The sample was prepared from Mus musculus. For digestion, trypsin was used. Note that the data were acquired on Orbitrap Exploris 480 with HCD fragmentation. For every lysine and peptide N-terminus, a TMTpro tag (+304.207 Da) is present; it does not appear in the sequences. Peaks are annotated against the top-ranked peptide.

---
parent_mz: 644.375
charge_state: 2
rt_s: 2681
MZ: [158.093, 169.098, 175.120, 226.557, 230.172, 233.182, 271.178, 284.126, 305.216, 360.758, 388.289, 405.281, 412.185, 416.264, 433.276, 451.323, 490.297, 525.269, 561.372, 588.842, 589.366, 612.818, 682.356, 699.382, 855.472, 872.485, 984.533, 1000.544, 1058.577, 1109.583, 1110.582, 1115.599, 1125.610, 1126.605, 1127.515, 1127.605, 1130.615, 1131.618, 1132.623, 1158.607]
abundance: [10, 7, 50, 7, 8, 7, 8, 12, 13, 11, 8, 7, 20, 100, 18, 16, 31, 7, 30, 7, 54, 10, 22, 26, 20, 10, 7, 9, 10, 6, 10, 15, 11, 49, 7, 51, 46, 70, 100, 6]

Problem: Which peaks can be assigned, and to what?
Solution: 175.120 y1 +R | 416.264 y3 +QL | 699.382 y6 +PAD | 855.472 y8 +GV | 433.276 b1 +Q | 490.297 b2 +G | 589.366 b3 +V | 872.485 b6 +PAD | 1000.544 b7 +Q | 158.093 y1-NH3 | 271.178 y2-NH3 | 682.356 y6-NH3 | 405.281 a1 | 561.372 a3 | 169.098 PA internal | 284.126 PAD internal | 412.185 PADQ internal | 525.269 PADQL internal | 305.216 whole tag

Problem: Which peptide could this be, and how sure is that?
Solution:
* QGVPADQLR (very strong, 98%)

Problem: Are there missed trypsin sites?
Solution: None were missed.

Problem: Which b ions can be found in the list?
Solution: b1, b2, b3, b6 and b7.